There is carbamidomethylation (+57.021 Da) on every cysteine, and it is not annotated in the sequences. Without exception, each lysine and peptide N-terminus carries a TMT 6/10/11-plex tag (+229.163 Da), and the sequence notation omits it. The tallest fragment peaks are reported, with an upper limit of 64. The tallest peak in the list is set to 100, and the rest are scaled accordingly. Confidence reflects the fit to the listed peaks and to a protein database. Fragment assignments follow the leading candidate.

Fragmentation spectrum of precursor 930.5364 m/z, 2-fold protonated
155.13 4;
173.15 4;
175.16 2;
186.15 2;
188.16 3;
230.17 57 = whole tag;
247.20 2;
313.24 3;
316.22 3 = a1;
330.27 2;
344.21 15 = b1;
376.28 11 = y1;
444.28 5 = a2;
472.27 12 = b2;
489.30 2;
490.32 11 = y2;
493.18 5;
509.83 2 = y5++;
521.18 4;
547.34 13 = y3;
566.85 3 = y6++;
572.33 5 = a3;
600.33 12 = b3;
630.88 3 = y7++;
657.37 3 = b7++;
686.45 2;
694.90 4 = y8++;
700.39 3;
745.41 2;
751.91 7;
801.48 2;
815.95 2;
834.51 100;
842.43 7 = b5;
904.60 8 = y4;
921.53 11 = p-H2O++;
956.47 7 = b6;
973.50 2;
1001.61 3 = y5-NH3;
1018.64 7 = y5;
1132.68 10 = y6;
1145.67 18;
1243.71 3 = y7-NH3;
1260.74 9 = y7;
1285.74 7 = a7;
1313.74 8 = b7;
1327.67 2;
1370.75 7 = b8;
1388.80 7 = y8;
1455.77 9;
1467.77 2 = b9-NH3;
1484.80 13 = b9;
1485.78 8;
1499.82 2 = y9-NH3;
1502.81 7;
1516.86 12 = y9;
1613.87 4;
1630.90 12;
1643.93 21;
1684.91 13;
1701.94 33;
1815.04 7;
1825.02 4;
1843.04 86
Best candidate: NQQQNNKGNK
Chance of being right: 0.99
Mods: only the fixed ones; Formula: C69[13C]12H137N22[15N]3O24; Monoisotopic mass: 1859.0582 Da; Mass error: +0.0 ppm; Bonds covered: 9 of 9; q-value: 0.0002; From protein: Translation initiation factor IF-2 (infB, P65133); Protein positions: 85-94; Organism: Staphylococcus aureus; Observed mass: 1859.058 Da

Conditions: Species of origin: Staphylococcus aureus. Enzyme used for proteolysis: trypsin. Recorded on Q Exactive.